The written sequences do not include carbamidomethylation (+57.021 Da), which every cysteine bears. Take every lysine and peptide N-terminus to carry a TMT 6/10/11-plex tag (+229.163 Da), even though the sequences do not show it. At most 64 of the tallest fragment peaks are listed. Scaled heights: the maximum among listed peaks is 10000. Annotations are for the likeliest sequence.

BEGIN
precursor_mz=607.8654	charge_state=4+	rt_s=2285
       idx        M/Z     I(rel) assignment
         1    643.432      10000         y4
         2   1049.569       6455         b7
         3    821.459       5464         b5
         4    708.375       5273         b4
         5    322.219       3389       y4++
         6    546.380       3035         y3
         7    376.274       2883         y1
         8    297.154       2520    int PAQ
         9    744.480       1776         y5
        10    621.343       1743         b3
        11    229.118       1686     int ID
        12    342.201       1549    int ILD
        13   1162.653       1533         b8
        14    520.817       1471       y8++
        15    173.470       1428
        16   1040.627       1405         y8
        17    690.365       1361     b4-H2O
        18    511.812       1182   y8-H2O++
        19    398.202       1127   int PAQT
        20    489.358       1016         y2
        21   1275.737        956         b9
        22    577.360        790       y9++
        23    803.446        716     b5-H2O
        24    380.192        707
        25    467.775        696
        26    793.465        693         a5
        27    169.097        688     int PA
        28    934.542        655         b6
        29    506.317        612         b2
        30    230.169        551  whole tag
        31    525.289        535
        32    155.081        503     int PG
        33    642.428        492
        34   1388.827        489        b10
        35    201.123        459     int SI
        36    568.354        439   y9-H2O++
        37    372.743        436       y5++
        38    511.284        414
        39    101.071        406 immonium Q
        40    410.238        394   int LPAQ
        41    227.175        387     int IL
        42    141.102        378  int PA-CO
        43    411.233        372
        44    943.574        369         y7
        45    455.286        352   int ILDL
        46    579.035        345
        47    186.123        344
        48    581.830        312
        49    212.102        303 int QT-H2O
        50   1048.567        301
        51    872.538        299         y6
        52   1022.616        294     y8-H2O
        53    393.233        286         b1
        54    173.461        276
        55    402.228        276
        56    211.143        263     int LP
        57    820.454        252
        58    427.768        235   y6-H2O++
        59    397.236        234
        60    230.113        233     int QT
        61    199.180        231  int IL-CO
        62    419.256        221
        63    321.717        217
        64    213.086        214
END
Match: YIDSILDLLLPAQTPGIK, probability 99%
Modifications: only the fixed ones | Chemical formula: C108[13C]8H192N22[15N]2O31 | Explained intensity: 90% | Backbone bonds with an ion: 17 of 17 | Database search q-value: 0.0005 | Protein match: NAD-specific glutamate dehydrogenase (CTHT_0027020, G0S6V6) | Taxon: Chaetomium thermophilum | Neutral mass: 2427.432 Da | Order taken from the database: none

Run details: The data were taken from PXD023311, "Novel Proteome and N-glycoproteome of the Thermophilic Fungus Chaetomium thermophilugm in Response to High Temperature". The specimen is from Thermochaetoides thermophila. Mycelium ground in liquid nitrogen, phenol extraction, trypsin digestion, TMT-10plex labelling, high-pH reversed-phase fractionation; HILIC glycopeptide enrichment with PNGase F deglycosylation; nanoLC-MS/MS data-dependent acquisition on Orbitrap. Sample details: strain: CGMCC 3.17990; material: mycelium; medium: CCM medium; time: 3 days growth; temperature: 30, 50 and 55 °C mixed in one TMT set; fraction: 5. Proteins were proteolysed with trypsin. Setup: Q Exactive Plus, HCD.